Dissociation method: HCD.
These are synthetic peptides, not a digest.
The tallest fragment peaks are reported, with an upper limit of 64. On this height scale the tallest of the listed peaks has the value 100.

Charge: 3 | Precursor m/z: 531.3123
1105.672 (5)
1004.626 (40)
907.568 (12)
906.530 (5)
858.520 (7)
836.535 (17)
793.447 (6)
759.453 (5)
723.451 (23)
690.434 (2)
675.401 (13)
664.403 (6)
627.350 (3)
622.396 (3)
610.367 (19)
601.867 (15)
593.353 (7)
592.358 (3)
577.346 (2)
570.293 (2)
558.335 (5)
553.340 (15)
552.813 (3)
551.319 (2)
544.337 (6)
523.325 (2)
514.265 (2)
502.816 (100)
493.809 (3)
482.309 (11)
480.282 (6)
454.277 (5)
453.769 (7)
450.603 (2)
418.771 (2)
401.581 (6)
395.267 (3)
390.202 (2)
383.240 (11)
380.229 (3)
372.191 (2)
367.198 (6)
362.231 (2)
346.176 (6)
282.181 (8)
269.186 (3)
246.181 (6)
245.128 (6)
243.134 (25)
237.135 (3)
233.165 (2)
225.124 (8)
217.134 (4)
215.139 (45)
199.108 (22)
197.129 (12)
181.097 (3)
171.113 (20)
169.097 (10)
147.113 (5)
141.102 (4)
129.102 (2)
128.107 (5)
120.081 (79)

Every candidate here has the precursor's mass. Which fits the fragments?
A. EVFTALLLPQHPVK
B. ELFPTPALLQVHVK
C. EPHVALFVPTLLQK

ELFPTPALLQVHVK, labeled B.

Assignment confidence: very high, 99%
Ion assignments: 147.113 = y1 | 246.181 = y2 | 383.240 = y3 | 482.309 = y4 | 610.367 = y5 | 723.451 = y6 | 362.231 = y6^2+ | 836.535 = y7 | 418.771 = y7^2+ | 907.568 = y8 | 1004.626 = y9 | 502.816 = y9^2+ | 1105.672 = y10 | 553.340 = y10^2+ | 601.867 = y11^2+ | 401.581 = y11^3+ | 675.401 = y12^2+ | 450.603 = y12^3+ | 243.134 = b2 | 390.202 = b3 | 129.102 = y1-H2O | 544.337 = y10-H2O^2+ | 593.353 = y11-NH3^2+ | 225.124 = b2-H2O | 372.191 = b3-H2O | 570.293 = b5-H2O | 215.139 = a2 | 141.102 = int. PA-CO | 169.097 = int. PA | 171.113 = int. PT-CO | 181.097 = int. PT-H2O | 199.108 = int. PT | 217.134 = int. FP-CO | 237.135 = int. VH | 245.128 = int. FP | 282.181 = int. PAL | 346.176 = int. FPT | 367.198 = int. PTPA | 395.267 = int. PALL | 480.282 = int. PTPAL | 523.325 = int. PALLQ | 622.396 = int. PALLQV | 120.081 = imm F